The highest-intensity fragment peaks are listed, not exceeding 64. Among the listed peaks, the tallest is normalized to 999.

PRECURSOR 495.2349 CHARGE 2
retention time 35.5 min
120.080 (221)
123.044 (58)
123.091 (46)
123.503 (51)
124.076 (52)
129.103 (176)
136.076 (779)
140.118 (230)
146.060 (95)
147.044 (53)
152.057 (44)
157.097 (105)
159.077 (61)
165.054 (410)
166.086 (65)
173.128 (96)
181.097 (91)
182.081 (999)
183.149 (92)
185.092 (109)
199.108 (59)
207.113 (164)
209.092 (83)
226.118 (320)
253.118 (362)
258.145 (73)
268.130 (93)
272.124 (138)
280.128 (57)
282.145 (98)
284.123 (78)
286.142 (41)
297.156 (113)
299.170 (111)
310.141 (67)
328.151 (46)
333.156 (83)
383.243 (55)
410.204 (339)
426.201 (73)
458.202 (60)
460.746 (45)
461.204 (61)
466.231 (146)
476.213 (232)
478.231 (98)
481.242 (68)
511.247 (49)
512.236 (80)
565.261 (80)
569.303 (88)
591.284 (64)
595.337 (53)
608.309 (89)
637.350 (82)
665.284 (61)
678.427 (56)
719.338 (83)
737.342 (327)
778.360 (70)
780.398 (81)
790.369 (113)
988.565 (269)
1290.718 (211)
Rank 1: EPTPSPQAY
Chance of being right: 0.99
Calculated monoisotopic mass: 988.4502 Da
Error: +5.1 ppm
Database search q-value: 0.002
Source protein: Transcription elongation factor SPT5 (SUPT5H, O00267)
Residues: 843-851
Order taken from the database: E1-T3, P6-Q7
Annotated peaks: 136.076 is Y immonium, 182.081 is y1, 199.108 is a2, 209.092 is b2-H2O, 253.118 is y2, 268.130 is internal TPS-H2O, 282.145 is internal PSP, 286.142 is internal TPS, 297.156 is internal PQA, 310.141 is b3-H2O, 328.151 is b3, 410.204 is internal PSPQ, 461.204 is y4-NH3, 478.231 is y4, 481.242 is internal PSPQA, 512.236 is b5, 565.261 is y5, 591.284 is b6-H2O, 719.338 is b7-H2O, 737.342 is b7, 790.369 is b8-H2O

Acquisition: This one is from Homo sapiens. The sample: strain: C1R.B*35:01; material: B-lymphoblastoid cells; genotype: transfected with HLA-B*35:01; treatment: uninfected; extract: HLA class I peptides immunopurified with W6/32 antibody; fraction: pool 7. No protease digestion was performed before the peptides were measured. Instrument | Q Exactive.